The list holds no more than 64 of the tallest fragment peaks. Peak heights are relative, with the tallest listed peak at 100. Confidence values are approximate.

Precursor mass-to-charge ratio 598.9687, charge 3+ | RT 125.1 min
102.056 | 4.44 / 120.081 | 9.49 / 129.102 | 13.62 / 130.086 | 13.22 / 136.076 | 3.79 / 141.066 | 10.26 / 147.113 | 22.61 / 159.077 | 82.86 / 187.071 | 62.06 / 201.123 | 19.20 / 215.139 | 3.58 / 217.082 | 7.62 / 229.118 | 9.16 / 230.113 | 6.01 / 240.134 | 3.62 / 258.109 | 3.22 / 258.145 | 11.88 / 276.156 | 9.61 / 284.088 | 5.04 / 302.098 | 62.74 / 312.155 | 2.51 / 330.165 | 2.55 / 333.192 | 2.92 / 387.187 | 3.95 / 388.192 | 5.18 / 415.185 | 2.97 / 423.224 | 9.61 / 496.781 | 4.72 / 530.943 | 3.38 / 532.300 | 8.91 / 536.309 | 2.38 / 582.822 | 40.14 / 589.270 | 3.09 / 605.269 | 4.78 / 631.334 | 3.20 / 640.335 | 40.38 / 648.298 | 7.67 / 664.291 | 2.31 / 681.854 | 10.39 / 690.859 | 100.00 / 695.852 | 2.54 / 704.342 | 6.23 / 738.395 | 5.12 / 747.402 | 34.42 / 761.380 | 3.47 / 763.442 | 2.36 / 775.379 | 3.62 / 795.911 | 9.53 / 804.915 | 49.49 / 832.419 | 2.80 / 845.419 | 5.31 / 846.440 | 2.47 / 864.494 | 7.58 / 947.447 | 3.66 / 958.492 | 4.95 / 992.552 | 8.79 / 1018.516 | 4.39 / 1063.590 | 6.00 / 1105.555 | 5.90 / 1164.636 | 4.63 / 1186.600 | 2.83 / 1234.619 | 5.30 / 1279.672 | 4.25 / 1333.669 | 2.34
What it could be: {"DADLTDTAQTRALFEK": 0.99}
Mods: none
Formula: C76H123N21O29
Calculated mass: 1793.8796 Da
Mass error: +2.6 ppm
Intensity explained: 87%
Source protein: GDP-L-fucose synthase (GFUS, Q13630)
Location: 45-60
Taxon: Homo sapiens
Interpreted peaks: 690.859 (y12++), 159.077 (a2+), 302.098 (b3+), 187.071 (b2+), 804.915 (y14++), 640.335 (y11++), 582.822 (y10++), 747.402 (y13++), 147.113 (y1+), 201.123 (int. DL-CO), 129.102 (y1-H2O+), 130.086 (y1-NH3+), 258.145 (y2-H2O+), 681.854 (y12-H2O++), 423.224 (y3+), 276.156 (y2+), 795.911 (y14-H2O++), 120.081 (immonium F), 229.118 (int. DL), 532.300 (y9++), 992.552 (y8+), 217.082 (int. TD), 864.494 (y7+), 230.113 (int. QT), 1063.590 (y9+), 738.395 (y13-H2O++), 284.088 (b3-H2O+), 496.781 (y8++), 1164.636 (y10+), 102.056 (immonium E), 1279.672 (y11+), 387.187 (a4+), 215.139 (int. LT), 631.334 (y11-H2O++), 415.185 (b4+), 330.165 (int. DLT), 312.155 (int. DLT-H2O), 536.309 (y4+), 763.442 (y6+)

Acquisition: Sample organism: Homo sapiens. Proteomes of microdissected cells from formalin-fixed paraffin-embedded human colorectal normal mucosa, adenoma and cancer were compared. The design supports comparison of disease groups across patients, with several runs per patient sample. Experimental condition: material: colorectal tissue, microdissected cells (FFPE); clinical group: cancer. The sample was digested using trypsin. How were the ions fragmented? By HCD.